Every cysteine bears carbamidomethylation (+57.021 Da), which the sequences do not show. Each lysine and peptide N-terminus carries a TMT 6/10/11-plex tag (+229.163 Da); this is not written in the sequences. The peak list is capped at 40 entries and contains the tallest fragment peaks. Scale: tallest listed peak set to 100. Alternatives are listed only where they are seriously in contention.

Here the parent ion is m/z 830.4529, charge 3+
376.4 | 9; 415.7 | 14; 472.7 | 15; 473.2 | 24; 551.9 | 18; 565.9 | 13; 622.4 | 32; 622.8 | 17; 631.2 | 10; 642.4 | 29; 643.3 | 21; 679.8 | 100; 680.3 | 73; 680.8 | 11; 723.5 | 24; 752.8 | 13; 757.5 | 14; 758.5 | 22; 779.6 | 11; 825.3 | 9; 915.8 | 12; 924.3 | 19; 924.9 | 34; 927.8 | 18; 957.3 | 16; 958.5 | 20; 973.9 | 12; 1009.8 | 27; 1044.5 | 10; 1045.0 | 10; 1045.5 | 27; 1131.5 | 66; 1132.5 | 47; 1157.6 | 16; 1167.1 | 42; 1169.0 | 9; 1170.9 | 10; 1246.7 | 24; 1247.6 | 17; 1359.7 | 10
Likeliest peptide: NKENWLN[Deamidated]SSEADVAALIR (confidence 0.90)
PTMs: deamidation on N7; Molecular formula: C103[13C]8H179N27[15N]2O35; Monoisotopic mass: 2488.3327 Da; Precursor error: +1.7 ppm; Share of listed intensity explained: 65%
Peaks accounted for:
m/z 415.7: b3++
m/z 473.2: b4++
m/z 565.9: b5++
m/z 622.4: b6++
m/z 642.4: y6
m/z 679.8: b7++
m/z 680.3: y13++
m/z 723.5: b8++
m/z 757.5: y7
m/z 924.9: b12++
m/z 973.9: b13++
m/z 1009.8: b14++
m/z 1044.5: y10
m/z 1045.5: b15++
m/z 1131.5: y11
m/z 1132.5: y11 isotope
m/z 1246.7: y12
m/z 1247.6: y12 isotope
m/z 1359.7: y13

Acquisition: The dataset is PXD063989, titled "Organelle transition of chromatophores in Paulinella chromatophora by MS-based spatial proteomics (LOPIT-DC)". The biological source of the sample is Paulinella chromatophora. Digest: trypsin. The fragmentation method was CID, and the measurements were made on Orbitrap Fusion Lumos. The fragment scans are low resolution (about ±0.5 m/z).